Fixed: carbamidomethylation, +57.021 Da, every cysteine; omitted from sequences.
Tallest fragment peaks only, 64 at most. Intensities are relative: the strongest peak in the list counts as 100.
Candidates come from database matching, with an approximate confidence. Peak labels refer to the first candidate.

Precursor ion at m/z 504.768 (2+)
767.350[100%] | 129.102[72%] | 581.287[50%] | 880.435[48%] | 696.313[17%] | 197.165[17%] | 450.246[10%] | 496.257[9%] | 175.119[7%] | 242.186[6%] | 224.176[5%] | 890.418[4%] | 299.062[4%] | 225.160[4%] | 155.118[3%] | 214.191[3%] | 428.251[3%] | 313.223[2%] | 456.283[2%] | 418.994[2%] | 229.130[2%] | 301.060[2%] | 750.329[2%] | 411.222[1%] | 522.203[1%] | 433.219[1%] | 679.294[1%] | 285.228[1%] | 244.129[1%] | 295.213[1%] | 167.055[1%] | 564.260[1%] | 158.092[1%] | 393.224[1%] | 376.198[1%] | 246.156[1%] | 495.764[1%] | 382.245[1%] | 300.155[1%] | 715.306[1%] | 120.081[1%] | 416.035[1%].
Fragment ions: 175.119 is y1 +R; 246.156 is y2 +A; 393.224 is y3 +F; 450.246 is y4 +G; 581.287 is y5 +M; 696.313 is y6 +D; 767.350 is y7 +A; 880.435 is y8 +I; 242.186 is b2 +KI; 313.223 is b3 +A; 428.251 is b4 +D; 158.092 is y1-NH3; 229.130 is y2-NH3; 376.198 is y3-NH3; 433.219 is y4-NH3; 564.260 is y5-NH3; 750.329 is y7-NH3; 224.176 is b2-H2O; 225.160 is b2-NH3; 295.213 is b3-H2O; 411.222 is b4-NH3; 214.191 is a2; 285.228 is a3; 495.764 is precursor-H2O++; 496.257 is precursor-NH3++; 300.155 is int. IAD; 120.081 is imm. F
Leading candidate: KIADMGFAR
Confidence: near certain, 99%
Not ruled out: none found
PTMs: none; Molecular formula: C44H73N13O12S; Explained intensity: 71%

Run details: Biological source: Homo sapiens. The peptide ions were fragmented by HCD.